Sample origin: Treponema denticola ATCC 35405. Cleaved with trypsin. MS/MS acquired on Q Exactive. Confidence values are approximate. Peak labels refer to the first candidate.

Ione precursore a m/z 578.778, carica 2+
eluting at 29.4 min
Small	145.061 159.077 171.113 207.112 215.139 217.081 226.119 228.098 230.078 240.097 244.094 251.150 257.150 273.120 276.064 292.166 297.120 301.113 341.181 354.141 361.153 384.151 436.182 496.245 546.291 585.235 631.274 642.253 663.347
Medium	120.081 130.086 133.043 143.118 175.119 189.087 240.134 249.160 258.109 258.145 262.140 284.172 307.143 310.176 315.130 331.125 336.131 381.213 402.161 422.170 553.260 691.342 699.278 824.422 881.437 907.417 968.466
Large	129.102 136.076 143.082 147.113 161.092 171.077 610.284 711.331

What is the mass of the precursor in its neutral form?
Neutral mass = 2 × (m/z − 1.00728) = 1155.541 Da.

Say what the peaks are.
{"136.076": "immonium Y", "129.102": "y1-H2O", "711.331": "y7", "171.077": "b2-H2O", "147.113": "y1", "610.284": "y6", "161.092": "a2", "189.087": "b2", "130.086": "y1-NH3", "310.176": "y2", "381.213": "y3", "968.466": "y10", "143.118": "internal-GL-CO", "315.130": "b4-H2O", "331.125": "internal-TGGD", "881.437": "y9", "258.109": "b3-H2O", "240.134": "internal-SGL-H2O", "824.422": "y8", "258.145": "internal-SGL", "553.260": "y5", "301.113": "internal-GGDA", "230.078": "internal-GGD", "145.061": "internal-SG", "496.245": "y4", "159.077": "internal-TG", "215.139": "internal-LT", "171.113": "internal-GL", "292.166": "y2-H2O", "244.094": "internal-GDA"}

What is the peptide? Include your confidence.
STSGLTGGDAYK
How sure: 99%
Likely interfering peptide: YLREETDEGGYC[Carbamidomethyl]DK/3 at m/z 578.91, with y2 262.140, y3 422.170, y4 585.235, y5 642.253, b5 691.342, y6 699.278, b7 907.417